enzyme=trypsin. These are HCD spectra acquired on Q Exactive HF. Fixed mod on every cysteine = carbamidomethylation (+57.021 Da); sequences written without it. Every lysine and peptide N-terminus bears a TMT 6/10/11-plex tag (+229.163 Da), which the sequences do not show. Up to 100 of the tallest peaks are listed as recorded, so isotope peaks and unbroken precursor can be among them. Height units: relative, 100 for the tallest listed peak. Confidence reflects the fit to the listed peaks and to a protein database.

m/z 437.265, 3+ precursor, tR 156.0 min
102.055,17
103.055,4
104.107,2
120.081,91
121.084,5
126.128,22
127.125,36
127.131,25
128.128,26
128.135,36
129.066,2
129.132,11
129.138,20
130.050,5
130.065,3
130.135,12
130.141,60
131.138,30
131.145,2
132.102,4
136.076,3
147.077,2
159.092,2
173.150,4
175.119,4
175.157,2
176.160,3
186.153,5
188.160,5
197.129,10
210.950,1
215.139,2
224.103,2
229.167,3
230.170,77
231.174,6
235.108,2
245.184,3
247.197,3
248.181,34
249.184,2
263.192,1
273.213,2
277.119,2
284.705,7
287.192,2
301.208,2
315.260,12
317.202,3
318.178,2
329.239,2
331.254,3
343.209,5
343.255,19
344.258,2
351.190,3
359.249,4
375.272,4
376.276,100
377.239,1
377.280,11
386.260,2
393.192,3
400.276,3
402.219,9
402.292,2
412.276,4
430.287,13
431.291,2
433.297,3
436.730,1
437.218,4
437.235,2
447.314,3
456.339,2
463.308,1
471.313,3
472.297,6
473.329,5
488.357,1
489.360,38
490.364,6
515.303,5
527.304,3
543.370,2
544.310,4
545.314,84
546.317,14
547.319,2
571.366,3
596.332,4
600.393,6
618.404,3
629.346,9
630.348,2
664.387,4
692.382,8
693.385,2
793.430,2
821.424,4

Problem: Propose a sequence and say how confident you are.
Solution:
1. ISDFELK, 0.98

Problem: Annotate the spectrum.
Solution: 376.276 [y1+]; 120.081 [imm(F)]; 545.314 [b3+]; 230.170 [intact tag]; 130.141 [reporter ion]; 489.360 [y2+]; 128.135 [reporter ion]; 127.125 [reporter ion]; 131.138 [reporter ion]; 128.128 [reporter ion]; 127.131 [reporter ion]; 126.128 [reporter ion]; 129.138 [reporter ion]; 343.255 [b1+]; 102.055 [imm(E)]; 546.317 [b3+ 13C]; 430.287 [b2+]; 130.135 [reporter ion]; 315.260 [a1+]; 129.132 [reporter ion]; 377.280 [y1+ 13C]; 692.382 [b4+]; 231.174 [intact tag 13C]; 600.393 [y3-H2O+]; 490.364 [y2+ 13C]; 121.084 [imm(F) 13C]; 821.424 [b5+]; 664.387 [a4+]; 359.249 [y1-NH3+]; 412.276 [b2-H2O+]; 527.304 [b3-H2O+]; 618.404 [y3+]; 245.184 [y2++]; 793.430 [a5+]; 547.319 [b3+ 13C2]; 277.119 [internal FE]; 693.385 [b4+ 13C]; 344.258 [b1+ 13C]; 131.145 [reporter ion]; 402.292 [a2+]; 431.291 [b2+ 13C]